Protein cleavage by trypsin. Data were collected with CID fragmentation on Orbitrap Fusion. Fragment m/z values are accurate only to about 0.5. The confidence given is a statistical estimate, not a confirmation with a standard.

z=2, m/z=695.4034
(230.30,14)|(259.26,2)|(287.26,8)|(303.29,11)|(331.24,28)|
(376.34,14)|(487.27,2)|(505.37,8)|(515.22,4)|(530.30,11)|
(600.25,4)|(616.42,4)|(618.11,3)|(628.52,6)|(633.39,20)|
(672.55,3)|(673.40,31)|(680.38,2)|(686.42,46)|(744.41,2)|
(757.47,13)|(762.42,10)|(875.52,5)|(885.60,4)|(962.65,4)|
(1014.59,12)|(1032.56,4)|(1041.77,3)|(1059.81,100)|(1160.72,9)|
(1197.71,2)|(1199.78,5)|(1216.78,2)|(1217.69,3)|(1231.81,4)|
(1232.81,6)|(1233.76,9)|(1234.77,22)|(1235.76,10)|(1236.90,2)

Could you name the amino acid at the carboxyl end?
Residue: lysine (K).

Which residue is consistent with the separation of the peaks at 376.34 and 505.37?
For a gap of 129.03, the match is glutamate (E), with residue mass 129.04.

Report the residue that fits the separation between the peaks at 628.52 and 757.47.
The gap amounts to 128.95; the matching residue is glutamate (E) at residue mass 129.04.

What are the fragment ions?
376.34 y1, 505.37 y2, 633.39 y3, 762.42 y4, 875.52 y5, 962.65 y6, 1059.81 y7, 530.30 y7++, 331.24 b1, 515.22 b3, 628.52 b4, 757.47 b5, 885.60 b6, 1014.59 b7, 616.42 y3-NH3, 744.41 y4-H2O, 1041.77 y7-H2O, 303.29 a1, 686.42 precursor-H2O++

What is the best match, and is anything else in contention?
[TMT6plex]-TPSLEQEK[TMT6plex]
Reliability: firm

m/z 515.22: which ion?
m/z 515.22 represents b3, namely the first 3 residues (TPS), charge 1+.

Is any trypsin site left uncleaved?
The peptide contains none.

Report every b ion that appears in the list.
b1, b3, b4, b5, b6 and b7.